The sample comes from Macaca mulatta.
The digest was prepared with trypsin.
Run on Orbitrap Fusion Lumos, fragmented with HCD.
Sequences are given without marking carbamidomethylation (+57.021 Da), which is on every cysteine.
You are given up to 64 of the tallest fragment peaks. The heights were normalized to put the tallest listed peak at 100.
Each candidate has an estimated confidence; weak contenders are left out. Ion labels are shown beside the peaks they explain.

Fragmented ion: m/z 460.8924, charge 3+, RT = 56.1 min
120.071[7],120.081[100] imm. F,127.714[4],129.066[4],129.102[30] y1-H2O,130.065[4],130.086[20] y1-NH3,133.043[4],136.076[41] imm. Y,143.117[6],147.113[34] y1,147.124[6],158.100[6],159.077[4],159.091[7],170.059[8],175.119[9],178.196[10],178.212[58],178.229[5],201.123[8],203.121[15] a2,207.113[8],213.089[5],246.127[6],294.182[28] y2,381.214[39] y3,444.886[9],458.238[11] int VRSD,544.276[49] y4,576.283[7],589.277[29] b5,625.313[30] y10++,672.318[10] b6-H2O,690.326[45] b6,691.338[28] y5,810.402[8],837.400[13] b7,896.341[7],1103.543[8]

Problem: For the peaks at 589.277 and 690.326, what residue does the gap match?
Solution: Gap: 101.049 | Match: threonine (T) | Residue mass: 101.048

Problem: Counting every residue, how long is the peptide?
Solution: Length: 11 residues.

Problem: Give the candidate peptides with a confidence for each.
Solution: MVRSDTFYSFK (confident, 99%)

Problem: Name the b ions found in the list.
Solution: b5, b6 and b7.